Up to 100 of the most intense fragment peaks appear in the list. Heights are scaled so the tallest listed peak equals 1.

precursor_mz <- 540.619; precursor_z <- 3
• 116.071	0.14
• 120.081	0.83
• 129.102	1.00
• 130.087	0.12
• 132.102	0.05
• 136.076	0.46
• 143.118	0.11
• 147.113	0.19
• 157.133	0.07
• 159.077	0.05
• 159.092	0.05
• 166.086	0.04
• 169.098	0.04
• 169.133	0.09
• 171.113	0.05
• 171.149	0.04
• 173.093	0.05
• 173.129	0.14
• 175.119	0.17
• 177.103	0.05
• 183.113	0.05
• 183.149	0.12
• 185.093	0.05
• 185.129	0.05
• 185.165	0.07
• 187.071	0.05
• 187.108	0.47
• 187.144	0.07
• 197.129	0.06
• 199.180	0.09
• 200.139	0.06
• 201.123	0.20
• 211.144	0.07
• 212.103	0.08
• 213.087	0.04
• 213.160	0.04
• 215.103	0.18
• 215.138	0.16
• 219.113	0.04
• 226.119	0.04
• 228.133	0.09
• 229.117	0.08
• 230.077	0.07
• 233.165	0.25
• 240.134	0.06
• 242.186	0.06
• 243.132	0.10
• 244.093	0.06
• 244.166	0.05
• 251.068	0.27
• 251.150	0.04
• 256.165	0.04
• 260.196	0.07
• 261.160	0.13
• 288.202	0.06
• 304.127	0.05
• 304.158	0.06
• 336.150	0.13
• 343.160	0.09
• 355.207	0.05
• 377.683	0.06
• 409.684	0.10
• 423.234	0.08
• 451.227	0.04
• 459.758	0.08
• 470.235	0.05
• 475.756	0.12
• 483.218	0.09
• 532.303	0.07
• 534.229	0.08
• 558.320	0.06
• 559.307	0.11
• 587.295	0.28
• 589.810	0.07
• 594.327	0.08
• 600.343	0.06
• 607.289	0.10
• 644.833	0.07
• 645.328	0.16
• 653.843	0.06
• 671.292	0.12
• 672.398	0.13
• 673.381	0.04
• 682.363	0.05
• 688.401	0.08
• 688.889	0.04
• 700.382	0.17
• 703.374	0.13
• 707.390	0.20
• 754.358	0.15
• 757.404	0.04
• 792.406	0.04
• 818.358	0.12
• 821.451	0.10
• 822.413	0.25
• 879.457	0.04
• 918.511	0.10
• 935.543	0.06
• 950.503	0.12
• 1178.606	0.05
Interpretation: DVVQDIKDGGGIFTR
Confidence: very strong
Modified residues: none | Chemical formula: C70H114N20O24 | Bond coverage: 9 of 14 | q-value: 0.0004 | Source protein: Gamma-glutamyltransferase (pdam_00021829, A0A3M6UZ92) | Protein positions: 762-776 | Neutral mass: 1618.835 Da | Residues whose order the peaks leave open: D1-V2, G9-I12, F13-T14
Peak annotations: 175.119 -> y1, 423.234 -> y3, 707.390 -> y7, 822.413 -> y8, 950.503 -> y9, 475.756 -> y9^2, 532.303 -> y10^2, 1178.606 -> y11, 589.810 -> y11^2, 653.843 -> y12^2, 703.374 -> y13^2, 215.103 -> b2, 644.833 -> y12-H2O^2, 645.328 -> y12-NH3^2, 187.108 -> a2, 228.133 -> int(GGI), 230.077 -> int(DGG), 343.160 -> int(VQD), 120.081 -> Imm-F

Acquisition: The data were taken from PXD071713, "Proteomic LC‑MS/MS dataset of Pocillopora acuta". Origin (species): Pocillopora acuta. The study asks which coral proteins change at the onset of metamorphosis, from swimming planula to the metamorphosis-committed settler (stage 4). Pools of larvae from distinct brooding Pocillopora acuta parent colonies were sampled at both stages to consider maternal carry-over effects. Recorded for this sample: material: whole larvae (pool of 10); time: planula larva. Cleaved with trypsin. These are HCD spectra acquired on Q Exactive HF.